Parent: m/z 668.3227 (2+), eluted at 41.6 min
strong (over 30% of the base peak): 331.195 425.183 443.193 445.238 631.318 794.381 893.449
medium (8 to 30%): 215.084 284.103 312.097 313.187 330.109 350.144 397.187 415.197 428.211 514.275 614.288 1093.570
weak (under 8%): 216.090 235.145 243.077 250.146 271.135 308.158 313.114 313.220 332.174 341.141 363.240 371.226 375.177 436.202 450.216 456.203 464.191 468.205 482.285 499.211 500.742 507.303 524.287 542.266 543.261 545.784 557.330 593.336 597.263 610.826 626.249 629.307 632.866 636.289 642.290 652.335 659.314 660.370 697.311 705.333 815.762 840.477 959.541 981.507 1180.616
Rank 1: C[+39.9949]VSIVYWNPSK
Confidence: medium, 75%
Assigned peaks: 215.08 [a2], 243.08 [b2], 312.10 [b3-H2O], 313.19 [y3-H2O], 330.11 [b3], 331.20 [y3], 415.20 [a4], 425.18 [b4-H2O], 428.21 [y4-NH3], 443.19 [b4], 445.24 [y4], 464.19 [int YWN], 542.27 [b5], 614.29 [y5-NH3], 631.32 [y5], 659.31 [precursor-H2O²⁺], 705.33 [b6], 794.38 [y6], 893.45 [y7], 1093.57 [y9]

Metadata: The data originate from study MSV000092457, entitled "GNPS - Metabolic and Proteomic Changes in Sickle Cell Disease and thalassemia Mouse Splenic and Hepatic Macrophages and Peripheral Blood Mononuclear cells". Sample from Mus musculus. The sample: material: spleen macrophages; health: beta-thalassemia; genotype: Hbbth3/+ (heterozygous beta1/beta2 globin deletion). The peptides result from digestion with trypsin. Instrument: timsTOF Pro 2.